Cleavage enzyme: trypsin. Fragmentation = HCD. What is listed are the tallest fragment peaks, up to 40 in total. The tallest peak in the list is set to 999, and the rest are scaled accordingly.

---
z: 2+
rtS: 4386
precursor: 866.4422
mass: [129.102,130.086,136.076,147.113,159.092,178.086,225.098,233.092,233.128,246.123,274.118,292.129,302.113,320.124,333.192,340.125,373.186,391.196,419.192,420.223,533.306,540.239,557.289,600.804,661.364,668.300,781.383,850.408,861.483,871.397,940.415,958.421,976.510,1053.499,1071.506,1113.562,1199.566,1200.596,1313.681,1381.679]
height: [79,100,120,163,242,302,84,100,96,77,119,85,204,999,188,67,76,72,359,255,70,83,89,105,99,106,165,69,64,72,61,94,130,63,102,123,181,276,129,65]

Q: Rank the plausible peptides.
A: (ac)-YNVISHDSIQISWK, very strong

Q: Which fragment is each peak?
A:
320.124: b2
419.192: b3
178.086: a1
1200.596: y10
420.223: y3
159.092: imm(W)
302.113: b2-H2O
333.192: y2
1199.566: b10
147.113: y1
976.510: y8
1313.681: y11
1113.562: y9
136.076: imm(Y)
274.118: int(SW)
600.804: y10++
1071.506: b9
130.086: y1-NH3
661.364: y5
958.421: b8
557.289: y9++
292.129: a2
225.098: int(SH)
129.102: y1-H2O
246.123: int(SW-CO)
391.196: a3
871.397: b7
533.306: y4
340.125: int(SHD)
1381.679: b12-H2O
861.483: y7
1053.499: b9-H2O
940.415: b8-H2O

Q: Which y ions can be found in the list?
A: y1, y2, y3, y4, y5, y7, y8, y9, y10 and y11.

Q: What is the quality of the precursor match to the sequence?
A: The mass error is +4.1 ppm, as the calculated m/z is 866.4387.

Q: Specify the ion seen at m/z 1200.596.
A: m/z 1200.596 is due to y10, that is, the last 10 residues (SHDSIQISWK), charge 1+.